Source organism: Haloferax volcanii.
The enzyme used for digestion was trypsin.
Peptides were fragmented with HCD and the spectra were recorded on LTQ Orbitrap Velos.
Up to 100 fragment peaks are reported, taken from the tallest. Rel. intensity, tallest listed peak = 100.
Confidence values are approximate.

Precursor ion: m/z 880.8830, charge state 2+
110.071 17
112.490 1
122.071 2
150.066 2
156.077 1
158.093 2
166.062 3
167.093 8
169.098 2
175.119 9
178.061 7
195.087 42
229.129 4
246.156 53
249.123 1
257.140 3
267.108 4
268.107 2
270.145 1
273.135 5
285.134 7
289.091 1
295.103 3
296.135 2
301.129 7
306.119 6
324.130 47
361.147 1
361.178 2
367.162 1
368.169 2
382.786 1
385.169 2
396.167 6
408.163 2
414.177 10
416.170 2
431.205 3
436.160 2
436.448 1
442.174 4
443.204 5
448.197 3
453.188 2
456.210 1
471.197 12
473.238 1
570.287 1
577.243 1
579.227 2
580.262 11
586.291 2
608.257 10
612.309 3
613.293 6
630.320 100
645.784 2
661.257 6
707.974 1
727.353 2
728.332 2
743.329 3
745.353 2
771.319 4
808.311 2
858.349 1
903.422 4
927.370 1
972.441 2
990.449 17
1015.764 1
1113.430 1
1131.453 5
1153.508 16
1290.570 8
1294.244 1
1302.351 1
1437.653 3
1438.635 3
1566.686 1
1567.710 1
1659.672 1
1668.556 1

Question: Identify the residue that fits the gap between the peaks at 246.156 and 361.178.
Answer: A difference of 115.022 is observed; it matches aspartate (D), residue mass 115.027.

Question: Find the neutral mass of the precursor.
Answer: With 1.00728 as the proton mass, (m/z − 1.00728) × 2 = 1759.751 Da.

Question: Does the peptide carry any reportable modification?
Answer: No, none.

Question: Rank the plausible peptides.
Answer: GHEFHYSSADPATDAR, probability 0.99

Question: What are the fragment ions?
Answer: immonium H = 110.071, y1-NH3 = 158.093, a2 = 167.093, int. PA = 169.098, y1 = 175.119, b2 = 195.087, y2-NH3 = 229.129, y2 = 246.156, int. FH-CO = 257.140, int. HE = 267.108, int. PAT = 270.145, int. HY-CO = 273.135, int. FH = 285.134, a3 = 296.135, int. HY = 301.129, b3-H2O = 306.119, b3 = 324.130, y3 = 361.178, int. DPAT = 385.169, int. HEF-H2O = 396.167, int. HEF = 414.177, y9-H2O++ = 443.204, int. FHY = 448.197, b4-H2O = 453.188, int. PATDA = 456.210, b4 = 471.197, int. EFHY = 577.243, a5 = 580.262, b5 = 608.257, y6-H2O = 612.309, y6-NH3 = 613.293, y6 = 630.320, y12++ = 645.784, a6 = 743.329, y7 = 745.353, b6 = 771.319, b7 = 858.349, y9 = 903.422, b8-H2O = 927.370, y10-H2O = 972.441, y10 = 990.449, b10-H2O = 1113.430, b10 = 1131.453, y11 = 1153.508, y12 = 1290.570, y13 = 1437.653, y14 = 1566.686

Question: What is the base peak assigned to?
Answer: Identity of m/z 630.320: y6 - the last 6 residues (PATDAR), charge 1+.